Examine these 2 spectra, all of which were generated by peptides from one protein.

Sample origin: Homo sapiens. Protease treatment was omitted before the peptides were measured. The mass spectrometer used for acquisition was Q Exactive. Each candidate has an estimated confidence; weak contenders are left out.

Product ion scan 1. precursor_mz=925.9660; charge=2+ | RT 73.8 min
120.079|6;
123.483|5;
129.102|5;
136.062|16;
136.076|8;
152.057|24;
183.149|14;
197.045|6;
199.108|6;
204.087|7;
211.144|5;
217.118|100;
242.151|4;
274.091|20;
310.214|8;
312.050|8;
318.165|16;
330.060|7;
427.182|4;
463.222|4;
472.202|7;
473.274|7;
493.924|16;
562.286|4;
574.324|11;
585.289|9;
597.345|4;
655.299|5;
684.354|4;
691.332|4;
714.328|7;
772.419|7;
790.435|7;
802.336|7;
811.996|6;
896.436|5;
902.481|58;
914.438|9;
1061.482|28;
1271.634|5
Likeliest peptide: LQDDIESLM[+15.9949]PIVYTPT [0.99]
Fragment annotation:
120.079|6 (unassigned);
123.483|5 (unassigned);
129.102|5 (unassigned);
136.062|16 (unassigned);
136.076|8 (imm Y);
152.057|24 (unassigned);
183.149|14 (int. PI-CO);
197.045|6 (unassigned);
199.108|6 (y2-H2O+);
204.087|7 (unassigned);
211.144|5 (int. PI);
217.118|100 (y2+);
242.151|4 (b2+);
274.091|20 (unassigned);
310.214|8 (int. PIV);
312.050|8 (unassigned);
318.165|16 (y3+);
330.060|7 (unassigned);
427.182|4 (unassigned);
463.222|4 (y4-H2O+);
472.202|7 (b4+);
473.274|7 (int. PIVY);
493.924|16 (unassigned);
562.286|4 (y5-H2O+);
574.324|11 (int. PIVYT);
585.289|9 (b5+);
597.345|4 (unassigned);
655.299|5 (unassigned);
684.354|4 (unassigned);
691.332|4 (unassigned);
714.328|7 (b6+);
772.419|7 (y7-H2O+);
790.435|7 (y7+);
802.336|7 (unassigned);
811.996|6 (unassigned);
896.436|5 (b8-H2O+);
902.481|58 (unassigned);
914.438|9 (b8+);
1061.482|28 (b9+);
1271.634|5 (b11+)

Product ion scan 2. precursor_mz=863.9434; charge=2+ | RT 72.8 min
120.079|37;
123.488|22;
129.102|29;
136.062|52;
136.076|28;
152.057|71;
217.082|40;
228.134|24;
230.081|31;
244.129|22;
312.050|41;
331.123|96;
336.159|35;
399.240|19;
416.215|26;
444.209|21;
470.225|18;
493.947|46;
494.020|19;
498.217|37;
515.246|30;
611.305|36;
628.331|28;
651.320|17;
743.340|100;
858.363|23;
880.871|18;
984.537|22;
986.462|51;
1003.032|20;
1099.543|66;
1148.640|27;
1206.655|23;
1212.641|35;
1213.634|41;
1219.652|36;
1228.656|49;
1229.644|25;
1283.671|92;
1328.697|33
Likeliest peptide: TDNIALLKDPFYM[+15.9949]GL [0.99]
Fragment annotation:
120.079|37 (imm F);
123.488|22 (unassigned);
129.102|29 (unassigned);
136.062|52 (unassigned);
136.076|28 (imm Y);
152.057|71 (unassigned);
217.082|40 (b2+);
228.134|24 (int. NI);
230.081|31 (unassigned);
244.129|22 (int. KD);
312.050|41 (unassigned);
331.123|96 (b3+);
336.159|35 (y3+);
399.240|19 (unassigned);
416.215|26 (a4+);
444.209|21 (b4+);
470.225|18 (unassigned);
493.947|46 (unassigned);
494.020|19 (unassigned);
498.217|37 (b5-NH3+);
515.246|30 (b5+);
611.305|36 (b6-NH3+);
628.331|28 (b6+);
651.320|17 (unassigned);
743.340|100 (y6+);
858.363|23 (y7+);
880.871|18 (unassigned);
984.537|22 (b9+);
986.462|51 (y8+);
1003.032|20 (unassigned);
1099.543|66 (y9+);
1148.640|27 (y10-CH4SO+);
1206.655|23 (unassigned);
1212.641|35 (y10+);
1213.634|41 (y10+ M+1);
1219.652|36 (unassigned);
1228.656|49 (b11+);
1229.644|25 (unassigned);
1283.671|92 (y11+);
1328.697|33 (unassigned)

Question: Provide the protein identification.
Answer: NAD-dependent malic enzyme, mitochondrial (ME2, P23368).

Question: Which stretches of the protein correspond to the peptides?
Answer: LQDDIESLMPIVYTPT (100-115), TDNIALLKDPFYMGL (207-221).

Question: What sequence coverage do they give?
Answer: Sequence coverage is 5% (31 of 584 residues).